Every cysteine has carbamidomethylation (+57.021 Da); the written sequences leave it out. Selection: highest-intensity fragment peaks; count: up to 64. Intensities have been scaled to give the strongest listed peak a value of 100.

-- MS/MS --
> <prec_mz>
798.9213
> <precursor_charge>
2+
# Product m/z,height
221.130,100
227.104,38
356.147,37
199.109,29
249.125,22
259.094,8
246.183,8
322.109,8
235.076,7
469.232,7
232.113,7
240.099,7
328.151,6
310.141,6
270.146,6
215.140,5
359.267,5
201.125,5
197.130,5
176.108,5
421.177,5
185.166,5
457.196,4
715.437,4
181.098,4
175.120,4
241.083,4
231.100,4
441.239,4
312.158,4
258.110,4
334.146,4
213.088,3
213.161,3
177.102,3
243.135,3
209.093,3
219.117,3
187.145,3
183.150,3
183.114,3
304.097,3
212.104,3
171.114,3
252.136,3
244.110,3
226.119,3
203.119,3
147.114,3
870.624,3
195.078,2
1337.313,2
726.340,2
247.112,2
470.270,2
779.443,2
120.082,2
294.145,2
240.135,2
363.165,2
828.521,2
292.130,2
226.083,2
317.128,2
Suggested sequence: TFTPEEISSM[+15.9949]VLVK
Assignment confidence: strong, 90%
Molecular formula: C71H117N15O24S; Theoretical neutral mass: 1595.8117 Da; Cleavages seen: 5 of 13; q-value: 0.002; Stretches of unproven order: T1-F2, T3-I7, S8-V11
Fragment ions:
- 221.13: a2
- 356.15: PEE internal
- 249.13: b2
- 246.18: y2
- 322.11: SSM[+15.9949] internal
- 469.23: PEEI internal
- 328.15: TPE internal
- 310.14: TPE-H2O internal
- 359.27: y3
- 421.18: SSM[+15.9949]V internal
- 457.20: TPEE internal
- 715.44: y7-CH4SO
- 334.15: SM[+15.9949]V internal
- 304.10: SSM[+15.9949]-H2O internal
- 147.11: y1
- 779.44: y7
- 120.08: Imm-F
- 828.52: y8-CH4SO

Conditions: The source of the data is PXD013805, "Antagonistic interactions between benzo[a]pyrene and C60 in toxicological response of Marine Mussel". The analysed material came from Mytilus galloprovincialis. Sample details: material: digestive gland. Digestion of the proteins employed trypsin. Measured on LTQ Orbitrap Velos.